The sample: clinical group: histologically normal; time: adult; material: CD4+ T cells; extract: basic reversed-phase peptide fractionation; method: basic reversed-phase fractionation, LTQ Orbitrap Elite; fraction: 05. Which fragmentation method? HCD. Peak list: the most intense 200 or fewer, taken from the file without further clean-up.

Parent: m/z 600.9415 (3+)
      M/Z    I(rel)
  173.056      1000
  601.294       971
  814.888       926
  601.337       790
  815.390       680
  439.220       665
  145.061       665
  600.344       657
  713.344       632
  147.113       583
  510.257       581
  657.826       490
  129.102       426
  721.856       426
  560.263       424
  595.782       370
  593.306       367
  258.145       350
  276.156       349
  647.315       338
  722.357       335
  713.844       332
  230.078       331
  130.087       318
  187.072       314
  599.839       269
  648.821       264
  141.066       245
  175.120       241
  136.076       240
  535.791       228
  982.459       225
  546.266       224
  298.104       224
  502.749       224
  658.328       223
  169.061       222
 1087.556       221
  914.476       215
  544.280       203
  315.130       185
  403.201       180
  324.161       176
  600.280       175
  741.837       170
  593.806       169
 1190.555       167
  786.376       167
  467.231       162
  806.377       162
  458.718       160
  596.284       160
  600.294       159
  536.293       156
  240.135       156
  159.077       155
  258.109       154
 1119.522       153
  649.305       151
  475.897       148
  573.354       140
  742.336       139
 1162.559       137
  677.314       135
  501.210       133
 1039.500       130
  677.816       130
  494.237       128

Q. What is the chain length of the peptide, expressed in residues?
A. Residues: 15.

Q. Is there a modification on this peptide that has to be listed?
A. Yes, it has carbamylation on the N-terminus.

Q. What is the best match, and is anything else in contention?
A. [+43.0058]-EGEQEDRPGLHAYEK
Certainty: confident, 99%
Close rivals: nothing close

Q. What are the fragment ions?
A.
  147.113 y1
  276.156 y2
  439.220 y3
  510.257 y4
  647.315 y5
  324.161 y5++
  914.476 y8
  535.791 y9++
  593.306 y10++
  657.826 y11++
  721.856 y12++
  786.376 y13++
  814.888 y14++
  173.056 b1
  230.078 b2
  129.102 y1-H2O
  130.087 y1-NH3
  258.145 y2-H2O
  648.821 y11-H2O++
  713.344 y12-NH3++
  806.377 y14-NH3++
  145.061 a1
  159.077 internal GE-CO
  169.061 internal GE-H2O
  187.072 internal GE
  258.109 internal EQ
  315.130 internal GEQ
  501.210 internal HAYE
  136.076 imm. Y
  536.293 y9++ M+1
  593.806 y10++ M+1
  658.328 y11++ M+1
  713.844 y12-NH3++ M+1
  722.357 y12++ M+1
  815.390 y14++ M+1

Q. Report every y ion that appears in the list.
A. y1, y2, y3, y4, y5, y8, y9, y10, y11, y12, y13 and y14.

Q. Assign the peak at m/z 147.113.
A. Ion y1 is the peak at m/z 147.113: the last residue (K), charge 1+.

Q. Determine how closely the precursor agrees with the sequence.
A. Calc. m/z 600.9431, error -2.7 ppm.